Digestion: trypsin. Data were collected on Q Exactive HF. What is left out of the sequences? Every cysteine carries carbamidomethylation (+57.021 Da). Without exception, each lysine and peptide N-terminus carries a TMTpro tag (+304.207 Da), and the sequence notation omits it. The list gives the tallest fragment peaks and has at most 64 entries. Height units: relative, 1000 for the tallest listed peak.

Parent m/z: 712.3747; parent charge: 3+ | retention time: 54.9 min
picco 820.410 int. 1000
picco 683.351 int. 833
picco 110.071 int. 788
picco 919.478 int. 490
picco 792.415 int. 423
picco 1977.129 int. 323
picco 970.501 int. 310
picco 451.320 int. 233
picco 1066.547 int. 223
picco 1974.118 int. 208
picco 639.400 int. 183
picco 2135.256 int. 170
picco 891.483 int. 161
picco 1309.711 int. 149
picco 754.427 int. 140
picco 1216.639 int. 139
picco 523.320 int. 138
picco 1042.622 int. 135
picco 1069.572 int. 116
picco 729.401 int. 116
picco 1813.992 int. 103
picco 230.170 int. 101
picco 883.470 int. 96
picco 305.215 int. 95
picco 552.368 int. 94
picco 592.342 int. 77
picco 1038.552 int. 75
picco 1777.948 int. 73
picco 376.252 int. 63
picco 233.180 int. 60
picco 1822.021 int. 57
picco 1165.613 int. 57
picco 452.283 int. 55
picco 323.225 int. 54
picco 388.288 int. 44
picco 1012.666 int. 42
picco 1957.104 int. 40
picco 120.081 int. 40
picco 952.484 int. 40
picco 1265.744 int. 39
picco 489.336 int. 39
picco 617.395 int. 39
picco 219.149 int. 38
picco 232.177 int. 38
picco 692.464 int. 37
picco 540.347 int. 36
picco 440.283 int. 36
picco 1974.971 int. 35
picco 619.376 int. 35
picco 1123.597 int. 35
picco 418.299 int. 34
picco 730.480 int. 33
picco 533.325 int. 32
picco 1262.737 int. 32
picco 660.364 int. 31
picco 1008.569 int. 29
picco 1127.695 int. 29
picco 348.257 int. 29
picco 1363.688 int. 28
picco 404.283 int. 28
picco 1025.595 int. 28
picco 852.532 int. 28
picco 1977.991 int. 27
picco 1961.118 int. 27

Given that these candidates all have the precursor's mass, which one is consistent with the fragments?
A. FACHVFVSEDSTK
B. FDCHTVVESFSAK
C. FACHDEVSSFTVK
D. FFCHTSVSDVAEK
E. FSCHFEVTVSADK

Option A: FACHVFVSEDSTK.

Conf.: 99%
Explained peaks: 820.41 (b_4) | 683.35 (b_3) | 110.07 (imm H) | 919.48 (b_5) | 792.42 (a_4) | 970.50 (y_6) | 451.32 (y_1) | 1066.55 (b_6) | 639.40 (y_3) | 891.48 (a_5) | 754.43 (y_4) | 1216.64 (y_8) | 523.32 (b_2) | 1069.57 (y_7) | 883.47 (y_5) | 305.22 (whole tag) | 552.37 (y_2) | 1038.55 (a_6) | 1165.61 (b_7) | 452.28 (b_1) | 120.08 (imm F) | 952.48 (y_6-H2O) | 1363.69 (b_9-H2O)
Likely co-fragmented peptide: AIQLYDDKEK, 3+, precursor 712.42. Ions: 489.34 (b_2) | 617.40 (b_3) | 730.48 (b_4) | 1008.57 (b_6) | 1012.67 (y_3) | 1123.60 (b_7) | 1127.70 (y_4)